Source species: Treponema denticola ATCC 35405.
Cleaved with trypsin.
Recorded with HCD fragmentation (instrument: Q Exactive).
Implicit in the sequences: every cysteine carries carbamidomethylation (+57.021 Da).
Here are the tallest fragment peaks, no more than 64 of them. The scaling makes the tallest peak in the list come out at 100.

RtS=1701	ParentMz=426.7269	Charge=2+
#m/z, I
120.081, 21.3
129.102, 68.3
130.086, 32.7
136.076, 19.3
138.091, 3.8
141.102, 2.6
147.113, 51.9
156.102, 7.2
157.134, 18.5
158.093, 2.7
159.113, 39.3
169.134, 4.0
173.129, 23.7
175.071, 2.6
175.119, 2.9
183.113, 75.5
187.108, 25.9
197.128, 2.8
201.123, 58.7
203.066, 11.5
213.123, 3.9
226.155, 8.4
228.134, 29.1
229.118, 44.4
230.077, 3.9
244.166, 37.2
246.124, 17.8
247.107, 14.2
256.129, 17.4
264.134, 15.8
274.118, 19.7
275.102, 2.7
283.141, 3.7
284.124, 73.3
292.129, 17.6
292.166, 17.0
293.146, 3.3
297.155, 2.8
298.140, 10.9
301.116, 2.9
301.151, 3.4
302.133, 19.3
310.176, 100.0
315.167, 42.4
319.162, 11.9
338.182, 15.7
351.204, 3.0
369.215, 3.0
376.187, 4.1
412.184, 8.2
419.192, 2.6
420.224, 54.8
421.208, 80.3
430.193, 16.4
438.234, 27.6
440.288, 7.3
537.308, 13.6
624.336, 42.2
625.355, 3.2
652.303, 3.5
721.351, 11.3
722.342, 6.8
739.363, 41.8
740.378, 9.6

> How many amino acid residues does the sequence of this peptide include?
Peptide length = 7 residues.

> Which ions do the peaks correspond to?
{"147.113": "y1 +K", "310.176": "y2 +Y", "438.234": "y3 +Q", "537.308": "y4 +V", "624.336": "y5 +S", "739.363": "y6 +D", "229.118": "b2 +LD", "129.102": "y1-H2O", "130.086": "y1-NH3", "292.166": "y2-H2O", "293.146": "y2-NH3", "420.224": "y3-H2O", "421.208": "y3-NH3", "721.351": "y6-H2O", "722.342": "y6-NH3", "298.140": "b3-H2O", "201.123": "a2", "159.113": "internal SV-CO", "175.071": "internal DS-CO", "187.108": "internal SV", "203.066": "internal DS", "228.134": "internal VQ", "264.134": "internal QY-CO", "284.124": "internal DSV-H2O", "292.129": "internal QY", "297.155": "internal SVQ-H2O", "302.133": "internal DSV", "315.167": "internal SVQ", "430.193": "internal DSVQ", "136.076": "immonium Y"}

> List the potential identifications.
LDSVQYK, 99%

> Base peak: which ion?
m/z 310.176, ion y2, the last 2 residues (YK), charge 1+.